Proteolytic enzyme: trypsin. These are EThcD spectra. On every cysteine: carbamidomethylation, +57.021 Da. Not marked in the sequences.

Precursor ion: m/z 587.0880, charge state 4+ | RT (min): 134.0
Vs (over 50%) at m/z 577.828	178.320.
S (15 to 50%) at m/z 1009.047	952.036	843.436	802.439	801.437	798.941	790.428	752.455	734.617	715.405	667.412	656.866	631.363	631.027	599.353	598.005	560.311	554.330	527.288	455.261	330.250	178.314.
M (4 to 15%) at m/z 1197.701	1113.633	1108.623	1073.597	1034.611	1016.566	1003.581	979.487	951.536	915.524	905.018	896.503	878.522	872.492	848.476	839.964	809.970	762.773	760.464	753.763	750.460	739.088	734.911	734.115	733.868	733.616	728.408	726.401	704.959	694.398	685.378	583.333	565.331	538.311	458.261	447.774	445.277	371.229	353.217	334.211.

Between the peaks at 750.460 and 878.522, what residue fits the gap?
The residue matching the gap of 128.062 is glutamine (Q), residue mass 128.059.

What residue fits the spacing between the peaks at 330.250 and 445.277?
The peaks are 115.027 apart, matching aspartate (D) with residue mass 115.027.

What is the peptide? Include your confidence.
ALKDWPDLLKDGVQVIVPNPK
Confidence: confident
Not ruled out: n/a

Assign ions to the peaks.
330.250 c3; 334.211 y6²⁺; 445.277 c4; 447.774 y8²⁺; 455.261 y4; 527.288 b14³⁺; 538.311 z5; 554.330 y5; 560.311 b15³⁺; 583.333 y11²⁺; 598.005 b16³⁺; 599.353 c10²⁺; 631.027 b17³⁺; 631.363 b17³⁺ iso1; 656.866 c11²⁺; 667.412 y6; 685.378 c12²⁺; 726.401 b13²⁺; 728.408 c6; 734.911 c13²⁺; 750.460 z7; 752.455 z14²⁺; 760.464 y14²⁺; 790.428 b14²⁺; 798.941 c14²⁺; 809.970 z15²⁺; 839.964 b15²⁺; 843.436 c7; 848.476 c15²⁺; 878.522 z8; 896.503 b16²⁺; 905.018 c16²⁺; 951.536 z17²⁺; 952.036 z17²⁺ iso1; 1009.047 z18²⁺; 1034.611 z10; 1108.623 c20²⁺; 1197.701 c10

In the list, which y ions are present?
y4, y5, y6, y8, y11 and y14.

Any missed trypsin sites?
Yes; the enzyme missed 2, after K3 and K10.